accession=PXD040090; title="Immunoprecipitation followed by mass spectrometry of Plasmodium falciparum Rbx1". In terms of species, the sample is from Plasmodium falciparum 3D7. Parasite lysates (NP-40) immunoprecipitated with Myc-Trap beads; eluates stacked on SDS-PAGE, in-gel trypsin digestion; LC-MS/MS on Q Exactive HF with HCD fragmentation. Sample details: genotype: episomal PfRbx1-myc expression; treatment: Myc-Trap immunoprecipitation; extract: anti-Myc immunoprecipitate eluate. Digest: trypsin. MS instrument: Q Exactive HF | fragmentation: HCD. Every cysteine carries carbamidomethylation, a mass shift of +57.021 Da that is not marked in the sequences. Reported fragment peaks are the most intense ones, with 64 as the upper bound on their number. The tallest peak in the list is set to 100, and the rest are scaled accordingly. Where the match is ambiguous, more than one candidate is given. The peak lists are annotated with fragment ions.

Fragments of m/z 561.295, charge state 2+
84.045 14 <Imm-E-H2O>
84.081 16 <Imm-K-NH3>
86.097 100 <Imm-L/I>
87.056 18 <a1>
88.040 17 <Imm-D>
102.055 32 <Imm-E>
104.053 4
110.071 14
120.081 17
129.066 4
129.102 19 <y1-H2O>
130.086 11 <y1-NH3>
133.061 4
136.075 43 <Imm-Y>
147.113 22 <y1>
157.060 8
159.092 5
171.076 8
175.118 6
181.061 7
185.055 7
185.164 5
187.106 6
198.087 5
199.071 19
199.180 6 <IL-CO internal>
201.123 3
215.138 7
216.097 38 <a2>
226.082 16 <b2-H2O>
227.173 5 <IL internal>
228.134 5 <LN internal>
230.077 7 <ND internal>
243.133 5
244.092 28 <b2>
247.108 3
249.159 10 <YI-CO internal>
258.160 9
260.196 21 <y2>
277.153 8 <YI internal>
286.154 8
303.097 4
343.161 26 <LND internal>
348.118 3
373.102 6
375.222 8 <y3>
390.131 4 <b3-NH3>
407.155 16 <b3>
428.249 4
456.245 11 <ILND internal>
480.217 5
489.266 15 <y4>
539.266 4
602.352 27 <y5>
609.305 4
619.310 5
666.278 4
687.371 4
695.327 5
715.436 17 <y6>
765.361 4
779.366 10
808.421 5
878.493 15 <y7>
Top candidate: NEYILNDIK - 99%
Theoretical neutral mass: 1120.5764 Da
Backbone bonds with an ion: 7 of 8
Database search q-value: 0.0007
Protein's organism: Plasmodium falciparum
Order taken from the database: N1-E2